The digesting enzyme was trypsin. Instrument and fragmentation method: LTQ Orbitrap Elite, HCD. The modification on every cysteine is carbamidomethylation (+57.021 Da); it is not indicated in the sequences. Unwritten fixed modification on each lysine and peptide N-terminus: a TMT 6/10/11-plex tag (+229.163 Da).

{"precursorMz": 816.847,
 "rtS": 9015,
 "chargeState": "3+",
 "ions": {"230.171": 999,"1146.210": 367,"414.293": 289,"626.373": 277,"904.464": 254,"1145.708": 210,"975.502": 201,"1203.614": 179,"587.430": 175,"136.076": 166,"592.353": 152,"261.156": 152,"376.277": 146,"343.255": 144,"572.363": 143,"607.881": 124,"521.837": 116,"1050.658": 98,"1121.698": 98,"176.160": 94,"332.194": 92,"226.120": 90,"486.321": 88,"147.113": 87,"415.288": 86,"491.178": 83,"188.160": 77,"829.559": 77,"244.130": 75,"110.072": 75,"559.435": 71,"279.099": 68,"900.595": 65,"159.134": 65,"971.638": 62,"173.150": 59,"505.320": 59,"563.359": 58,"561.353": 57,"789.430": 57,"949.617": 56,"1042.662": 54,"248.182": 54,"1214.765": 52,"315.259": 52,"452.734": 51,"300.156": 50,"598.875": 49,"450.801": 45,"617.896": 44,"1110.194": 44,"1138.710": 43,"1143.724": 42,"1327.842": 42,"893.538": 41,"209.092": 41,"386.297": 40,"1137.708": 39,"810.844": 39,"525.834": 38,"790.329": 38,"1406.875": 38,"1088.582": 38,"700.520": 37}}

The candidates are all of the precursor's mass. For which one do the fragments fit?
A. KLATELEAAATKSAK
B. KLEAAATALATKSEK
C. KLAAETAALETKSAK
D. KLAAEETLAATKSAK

Choose B, KLEAAATALATKSEK.

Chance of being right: 0.99
Identified fragments: {"y1 +K": 376.277, "y2 +E": 505.320, "y3 +S": 592.353, "y4 +K": 949.617, "y5 +T": 1050.658, "y5^2": 525.834, "y6 +A": 1121.698, "y6^2": 561.353, "y7^2 +L": 617.896, "y9 +TA": 1406.875, "b1 +K": 587.430, "b2 +L": 700.520, "b3 +E": 829.559, "b3^2": 415.288, "b4 +A": 900.595, "b4^2": 450.801, "b5 +A": 971.638, "b5^2": 486.321, "b6 +A": 1042.662, "b6^2": 521.837, "b7 +T": 1143.724, "b7^2": 572.363, "b8 +A": 1214.765, "b8^2": 607.881, "b9 +L": 1327.842, "b7-18^2": 563.359, "b8-18^2": 598.875, "a1": 559.435, "precursor-18^3": 810.844, "AAT-18 internal": 226.120, "AAT internal": 244.130, "whole tag": 230.171}